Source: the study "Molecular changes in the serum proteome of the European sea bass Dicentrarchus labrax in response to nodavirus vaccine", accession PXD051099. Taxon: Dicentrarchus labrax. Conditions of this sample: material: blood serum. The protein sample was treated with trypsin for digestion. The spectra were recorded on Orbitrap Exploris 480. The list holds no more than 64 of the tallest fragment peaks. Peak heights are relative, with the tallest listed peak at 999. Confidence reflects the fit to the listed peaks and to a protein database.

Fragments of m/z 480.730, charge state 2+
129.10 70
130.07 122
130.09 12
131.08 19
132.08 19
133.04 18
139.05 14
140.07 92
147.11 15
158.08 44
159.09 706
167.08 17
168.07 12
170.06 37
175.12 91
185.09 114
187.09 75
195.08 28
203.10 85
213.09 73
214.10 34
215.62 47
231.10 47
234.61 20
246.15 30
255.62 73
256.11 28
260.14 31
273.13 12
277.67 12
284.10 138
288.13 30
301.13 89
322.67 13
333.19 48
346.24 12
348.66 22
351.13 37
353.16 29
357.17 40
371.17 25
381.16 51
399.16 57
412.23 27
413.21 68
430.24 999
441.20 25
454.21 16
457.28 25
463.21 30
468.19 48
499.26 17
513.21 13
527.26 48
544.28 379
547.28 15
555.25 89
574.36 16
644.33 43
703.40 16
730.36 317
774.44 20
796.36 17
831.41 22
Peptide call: ETWNPSAR 99%
PTMs: none | Calculated mass: 959.4461 Da | Intensity explained: 70% | Bond coverage: 7 of 7 | Protein's organism: Dicentrarchus labrax | Observed mass: 959.445 Da
Fragment ions: y4 (430.24); imm W (159.09); y5 (544.28); y6 (730.36); PS internal (185.09); y1 (175.12); WN internal (301.13); a2 (203.10); b2-H2O (213.09); y4-NH3 (413.21); b3-H2O (399.16); y3 (333.19); y5-NH3 (527.26); y4²⁺ (215.62); b2 (231.10); y6-NH3²⁺ (357.17); TW-CO internal (260.14); y2 (246.15); TW internal (288.13); y4-H2O (412.23); y7 (831.41); PS-H2O internal (167.08); b4-H2O (513.21)
Likely interfering peptide: NKITPLAEEVKAK, 3+, precursor 480.95. Ions: y1 (147.11); y3 (346.24); b4 (457.28); y5 (574.36); y6 (703.40); y7 (774.44)